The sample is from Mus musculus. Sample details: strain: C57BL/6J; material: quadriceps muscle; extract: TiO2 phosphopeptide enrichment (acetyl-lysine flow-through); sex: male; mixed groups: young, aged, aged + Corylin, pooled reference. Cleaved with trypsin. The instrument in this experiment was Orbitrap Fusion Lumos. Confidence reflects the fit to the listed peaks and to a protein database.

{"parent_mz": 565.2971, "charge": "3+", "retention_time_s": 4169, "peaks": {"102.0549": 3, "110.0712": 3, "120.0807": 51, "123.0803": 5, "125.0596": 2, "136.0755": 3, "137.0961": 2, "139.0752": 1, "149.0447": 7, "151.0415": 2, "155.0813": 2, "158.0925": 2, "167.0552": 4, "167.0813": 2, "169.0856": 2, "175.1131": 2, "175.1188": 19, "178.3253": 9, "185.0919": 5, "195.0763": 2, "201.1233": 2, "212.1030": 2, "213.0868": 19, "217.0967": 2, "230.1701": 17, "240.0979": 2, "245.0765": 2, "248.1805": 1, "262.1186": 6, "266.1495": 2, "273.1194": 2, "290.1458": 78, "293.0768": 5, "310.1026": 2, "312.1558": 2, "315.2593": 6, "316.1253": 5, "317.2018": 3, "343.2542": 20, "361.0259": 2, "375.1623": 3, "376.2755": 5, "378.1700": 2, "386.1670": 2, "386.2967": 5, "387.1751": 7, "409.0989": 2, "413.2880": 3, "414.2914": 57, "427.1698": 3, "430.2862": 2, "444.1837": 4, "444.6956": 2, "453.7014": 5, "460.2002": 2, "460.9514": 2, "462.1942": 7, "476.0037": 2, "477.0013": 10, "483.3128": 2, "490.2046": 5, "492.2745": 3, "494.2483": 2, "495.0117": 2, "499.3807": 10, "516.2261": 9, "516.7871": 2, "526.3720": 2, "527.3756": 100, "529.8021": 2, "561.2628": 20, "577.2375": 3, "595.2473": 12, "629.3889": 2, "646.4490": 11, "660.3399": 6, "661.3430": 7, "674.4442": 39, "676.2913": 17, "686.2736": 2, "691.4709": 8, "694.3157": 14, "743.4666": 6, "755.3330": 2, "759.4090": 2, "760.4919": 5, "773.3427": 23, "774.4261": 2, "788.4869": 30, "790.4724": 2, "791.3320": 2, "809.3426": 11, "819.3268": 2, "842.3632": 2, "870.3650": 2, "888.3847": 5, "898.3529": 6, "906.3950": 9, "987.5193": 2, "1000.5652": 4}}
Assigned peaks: [(175.1188, "y(1)"), (290.1458, "y(2)"), (595.2473, "y(4)"), (694.3157, "y(5)"), (809.3426, "y(6)"), (906.3950, "y(7)"), (453.7014, "y(7)(2+)"), (343.2542, "b(1)"), (414.2914, "b(2)"), (527.3756, "b(3)"), (674.4442, "b(4)"), (788.4869, "b(5)"), (1000.5652, "b(7)"), (158.0925, "y(1)-NH3"), (273.1194, "y(2)-NH3"), (490.2046, "y(3)-H2O"), (577.2375, "y(4)-H2O"), (791.3320, "y(6)-H2O"), (888.3847, "y(7)-H2O"), (444.6956, "y(7)-H2O(2+)"), (315.2593, "a(1)"), (386.2967, "a(2)"), (499.3807, "a(3)"), (646.4490, "a(4)"), (760.4919, "a(5)"), (185.0919, "int(PD-CO)"), (212.1030, "int(NP)"), (213.0868, "int(PD)"), (262.1186, "int(FN)"), (312.1558, "int(PDV)"), (120.0807, "Imm-F"), (230.1701, "tag ion")]
Top hit: (+229.16)-LALFNPDVSW(+31.99)DR [very likely, 90%]
PTMs: a TMT 6/10/11-plex tag on the N-terminus and dioxidation on W10
Elemental formula: C74[13C]4H117N18[15N]O23
Mass error: +1.2 ppm
Matched intensity: 68%
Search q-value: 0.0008